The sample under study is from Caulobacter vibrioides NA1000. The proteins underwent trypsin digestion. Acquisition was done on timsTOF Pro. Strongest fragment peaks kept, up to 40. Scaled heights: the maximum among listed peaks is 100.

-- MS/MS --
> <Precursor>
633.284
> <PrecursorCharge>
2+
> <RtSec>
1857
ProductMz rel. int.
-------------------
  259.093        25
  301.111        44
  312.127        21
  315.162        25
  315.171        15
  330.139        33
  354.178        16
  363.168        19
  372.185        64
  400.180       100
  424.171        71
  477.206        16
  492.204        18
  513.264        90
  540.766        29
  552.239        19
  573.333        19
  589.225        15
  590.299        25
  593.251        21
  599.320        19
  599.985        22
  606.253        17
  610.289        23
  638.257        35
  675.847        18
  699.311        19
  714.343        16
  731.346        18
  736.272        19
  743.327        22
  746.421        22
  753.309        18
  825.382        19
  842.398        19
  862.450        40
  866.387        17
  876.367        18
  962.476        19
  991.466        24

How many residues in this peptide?
It has 11 residues.

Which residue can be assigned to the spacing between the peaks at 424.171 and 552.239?
Spacing 128.068 -> glutamine (Q), residue mass 128.059.

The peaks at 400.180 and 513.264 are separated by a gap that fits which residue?
Between the peaks lies a gap of 113.084, matching leucine or isoleucine (L/I), for which the residue mass is 113.084.

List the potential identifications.
  GENVINSQFEE (confidence 0.99)

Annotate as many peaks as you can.
b(4)	400.18
b(5)	513.26
y(3)	424.17
a(4)	372.19
b(3)	301.11
internal NSQ	330.14
y(2)-H2O	259.09
b(6)-NH3	610.29
internal NSQ-H2O	312.13
b(8)-NH3	825.38
internal SQF	363.17
y(4)	552.24
y(6)-NH3	736.27
b(8)	842.40
y(6)	753.31
internal SQFE	492.20
y(7)	866.39
b(7)	714.34
internal NSQF	477.21

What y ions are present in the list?
y3, y4, y6 and y7.

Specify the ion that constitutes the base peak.
The signal at m/z 400.180 corresponds to b(4), namely the first 4 residues (GENV), charge 1+.

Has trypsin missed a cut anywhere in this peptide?
Zero missed sites.

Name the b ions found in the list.
b3, b4, b5, b7 and b8.